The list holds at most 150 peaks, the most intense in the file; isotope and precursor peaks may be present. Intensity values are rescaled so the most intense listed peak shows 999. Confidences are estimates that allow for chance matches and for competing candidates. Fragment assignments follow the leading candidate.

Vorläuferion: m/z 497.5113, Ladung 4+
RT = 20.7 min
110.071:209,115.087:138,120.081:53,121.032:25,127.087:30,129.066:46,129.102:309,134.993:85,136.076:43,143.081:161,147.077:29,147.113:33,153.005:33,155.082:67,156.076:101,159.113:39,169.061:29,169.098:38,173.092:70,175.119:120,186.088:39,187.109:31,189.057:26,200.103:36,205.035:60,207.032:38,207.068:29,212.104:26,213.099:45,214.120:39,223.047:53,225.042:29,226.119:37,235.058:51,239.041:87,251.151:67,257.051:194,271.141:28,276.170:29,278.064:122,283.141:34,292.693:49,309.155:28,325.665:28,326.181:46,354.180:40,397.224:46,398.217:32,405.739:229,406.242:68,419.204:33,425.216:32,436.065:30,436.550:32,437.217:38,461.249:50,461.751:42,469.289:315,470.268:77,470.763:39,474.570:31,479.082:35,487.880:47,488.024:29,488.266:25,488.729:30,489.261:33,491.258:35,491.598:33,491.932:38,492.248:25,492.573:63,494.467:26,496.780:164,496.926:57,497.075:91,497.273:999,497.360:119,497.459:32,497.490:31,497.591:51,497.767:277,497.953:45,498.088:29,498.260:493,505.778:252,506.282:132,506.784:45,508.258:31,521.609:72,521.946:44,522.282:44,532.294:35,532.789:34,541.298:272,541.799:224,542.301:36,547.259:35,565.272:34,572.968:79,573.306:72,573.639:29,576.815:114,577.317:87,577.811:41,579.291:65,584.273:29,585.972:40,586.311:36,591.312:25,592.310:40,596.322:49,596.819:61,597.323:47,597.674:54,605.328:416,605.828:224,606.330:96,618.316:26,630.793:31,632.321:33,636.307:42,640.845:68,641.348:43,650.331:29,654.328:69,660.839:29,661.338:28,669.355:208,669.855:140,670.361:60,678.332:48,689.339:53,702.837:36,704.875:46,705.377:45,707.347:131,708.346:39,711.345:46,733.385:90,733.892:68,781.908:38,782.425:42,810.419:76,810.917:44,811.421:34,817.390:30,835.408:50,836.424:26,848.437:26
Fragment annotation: 175.12 -> y1 | 292.69 -> y4++ | 405.74 -> y6++ | 505.78 -> y8++ | 541.30 -> y9++ | 576.82 -> y10++ | 605.33 -> y11++ | 640.85 -> y12++ | 669.36 -> y13++ | 704.88 -> y14++ | 733.39 -> y15++ | 489.26 -> y15+++ | 781.91 -> y16++ | 521.61 -> y16+++ | 810.42 -> y17++ | 572.97 -> y18+++ | 143.08 -> b2 | 214.12 -> b3 | 271.14 -> b4 | 425.22 -> b6 | 579.29 -> b8 | 650.33 -> b9 | 707.35 -> b10 | 835.41 -> b12 | 397.22 -> y6-NH3++ | 461.25 -> y7-H2O++ | 532.29 -> y9-H2O++ | 532.79 -> y9-NH3++ | 596.32 -> y11-H2O++ | 596.82 -> y11-NH3++ | 660.84 -> y13-NH3++ | 632.32 -> b9-H2O | 689.34 -> b10-H2O | 817.39 -> b12-H2O | 115.09 -> a2 | 127.09 -> internal GP-CO | 129.07 -> internal AG | 155.08 -> internal GP | 186.09 -> internal GAG | 200.10 -> internal AAG | 212.10 -> internal GPG | 226.12 -> internal AGP | 283.14 -> internal AGPG | 309.16 -> internal GPGP | 354.18 -> internal PGAGA | 437.22 -> internal PGPGAG | 406.24 -> y6++ isotope | 461.75 -> y7-H2O++ isotope | 506.28 -> y8++ isotope | 506.78 -> y8++ 2nd isotope | 521.95 -> y16+++ isotope | 522.28 -> y16+++ 2nd isotope | 541.80 -> y9++ isotope | 542.30 -> y9++ 2nd isotope | 573.31 -> y18+++ isotope | 573.64 -> y18+++ 2nd isotope | 577.32 -> y10++ isotope | 597.32 -> y11-NH3++ isotope | 605.83 -> y11++ isotope | 606.33 -> y11++ 2nd isotope | 641.35 -> y12++ isotope | 661.34 -> y13-NH3++ isotope | 669.86 -> y13++ isotope | 670.36 -> y13++ 2nd isotope | 705.38 -> y14++ isotope | 708.35 -> b10 isotope | 733.89 -> y15++ isotope | 810.92 -> y17++ isotope | 811.42 -> y17++ 2nd isotope
First choice: AAAGPGPGAGAGAAAEPEPRRR, probability 99%
Modifications: none; Elemental formula: C82H135N31O27; Monoisotopic mass: 1986.0144 Da; Precursor error: +0.9 ppm; Share of listed intensity explained: 47%; Bonds covered: 16 of 21; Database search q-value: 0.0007; Protein match: Nucleoredoxin (NXN, Q6DKJ4); Taxon: Homo sapiens; Measured neutral mass: 1986.016 Da; Order not shown by the fragments: A15-E16, P17-E18, P19-R21

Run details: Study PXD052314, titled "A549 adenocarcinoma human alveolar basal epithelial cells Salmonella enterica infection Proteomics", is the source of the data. Organisms in this study: Escherichia coli and Homo sapiens. The peptides were not produced by a protease digestion step. Which instrument and fragmentation? Orbitrap Exploris 480 and HCD.